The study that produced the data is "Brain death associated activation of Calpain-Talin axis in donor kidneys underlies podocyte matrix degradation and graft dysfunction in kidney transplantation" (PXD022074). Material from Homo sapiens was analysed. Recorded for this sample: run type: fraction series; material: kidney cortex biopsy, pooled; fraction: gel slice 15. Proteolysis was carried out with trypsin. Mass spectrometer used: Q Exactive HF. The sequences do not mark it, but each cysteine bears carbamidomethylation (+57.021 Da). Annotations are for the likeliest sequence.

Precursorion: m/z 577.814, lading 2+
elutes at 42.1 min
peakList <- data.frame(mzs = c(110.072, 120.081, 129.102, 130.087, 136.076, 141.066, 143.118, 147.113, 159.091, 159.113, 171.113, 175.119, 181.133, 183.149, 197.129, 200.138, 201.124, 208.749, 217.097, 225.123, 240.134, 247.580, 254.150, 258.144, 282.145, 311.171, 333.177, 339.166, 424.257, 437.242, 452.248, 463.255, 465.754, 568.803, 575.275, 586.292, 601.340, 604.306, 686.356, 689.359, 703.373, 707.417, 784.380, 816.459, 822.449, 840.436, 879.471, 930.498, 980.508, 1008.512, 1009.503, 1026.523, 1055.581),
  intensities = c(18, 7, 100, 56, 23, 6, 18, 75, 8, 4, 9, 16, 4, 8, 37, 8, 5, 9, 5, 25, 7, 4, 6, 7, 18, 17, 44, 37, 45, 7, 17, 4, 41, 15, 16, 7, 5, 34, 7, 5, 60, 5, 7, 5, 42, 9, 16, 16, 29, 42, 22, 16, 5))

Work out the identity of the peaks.
* 147.113 = y1
* 333.177 = y3
* 604.306 = y5
* 703.373 = y6
* 816.459 = y7
* 437.242 = y8^2
* 930.498 = y9
* 465.754 = y9^2
* 225.123 = b2
* 282.145 = b3
* 339.166 = b4
* 452.248 = b5
* 707.417 = b7
* 822.449 = b8
* 879.471 = b9
* 1008.512 = b10
* 129.102 = y1-18
* 130.087 = y1-17
* 258.144 = y2-18
* 586.292 = y5-18
* 197.129 = a2
* 254.150 = a3
* 311.171 = a4
* 424.257 = a5
* 568.803 = prec-18^2
* 143.118 = LG-28 internal
* 171.113 = LG internal

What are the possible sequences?
(pyro)-QLGGIVRDGEK
Confidence: 0.99

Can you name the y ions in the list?
y1, y3, y5, y6, y7, y8 and y9.